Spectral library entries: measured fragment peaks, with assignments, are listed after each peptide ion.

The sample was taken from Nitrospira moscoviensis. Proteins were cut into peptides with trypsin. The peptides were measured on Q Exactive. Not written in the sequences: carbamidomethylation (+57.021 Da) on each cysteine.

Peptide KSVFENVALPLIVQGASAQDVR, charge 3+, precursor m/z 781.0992
175.118[29] <y1> / 183.149[28] <internal LP-CO> / 185.164[7] / 209.065[7] / 211.143[42] <internal LP>
212.102[5] / 221.765[6] / 233.127[14] / 258.143[9] / 261.122[45]
274.187[78] <y2> / 276.154[15] / 301.053[9] / 324.227[19] <internal LPL> / 375.224[25]
408.190[70] / 451.754[7] / 457.224[10] <y9-H2O 2+> / 470.385[7] / 479.266[21]
491.229[8] / 494.768[10] <b9 2+> / 507.256[30] <y10-NH3 2+> / 517.269[14] <y4> / 520.107[6]
522.293[23] / 543.302[18] <b10 2+> / 588.305[9] <y5> / 636.303[16] / 654.310[7]
658.318[7] <y6-NH3> / 675.343[29] <y6> / 685.356[7] / 705.351[8] <b6> / 746.372[13] <y7>
803.398[100] <y8> / 875.458[23] <b8> / 913.447[10] <y9-H2O> / 914.427[25] <y9-NH3> / 931.455[46] <y9>
988.541[75] <b9> / 1030.519[29] <y10> / 1143.606[11] <y11> / 1185.842[8] / 1198.676[38] <b11>
2177.882[6]
Confidence in the match: almost certain

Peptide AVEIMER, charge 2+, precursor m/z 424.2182
69.070[3] / 70.066[4] / 72.081[55] <imm V> / 72.256[8] / 84.045[5] <imm E-H2O>
84.081[4] / 86.097[56] <imm L/I> / 97.065[1] / 100.077[1] / 101.071[2]
102.055[7] <imm E> / 104.053[9] <imm M> / 112.087[3] <imm R-NH3> / 116.070[2] / 117.584[2]
119.467[1] / 120.080[5] / 123.117[1] / 127.086[3] / 129.066[1]
129.102[4] / 131.117[10] / 143.117[100] <a2> / 147.112[2] / 158.092[4] <y1-NH3>
169.132[1] / 171.112[30] <b2> / 175.118[30] <y1> / 179.412[1] / 182.057[8]
197.128[6] / 201.122[4] <internal VE-CO> / 202.107[1] / 215.138[6] <internal EI-CO> / 218.104[4]
225.123[5] <internal EI-H2O> / 229.116[2] <internal VE> / 242.148[7] / 243.133[4] <internal EI> / 251.113[1]
261.090[7] <internal ME> / 269.122[3] / 287.134[5] <y2-NH3> / 300.153[3] <b3> / 301.012[2]
304.160[7] <y2> / 306.158[2] / 336.804[2] / 358.179[1] / 374.708[2]
375.765[7] / 418.171[7] <y3-NH3> / 435.201[14] <y3> / 470.341[1] / 506.239[8]
548.283[16] <y4> / 561.296[2] / 585.371[5] / 605.305[12] / 606.298[4]
659.314[3] <y5-H2O> / 677.325[27] <y5> / 733.349[2] / 836.224[2]
Confidence in the match: almost certain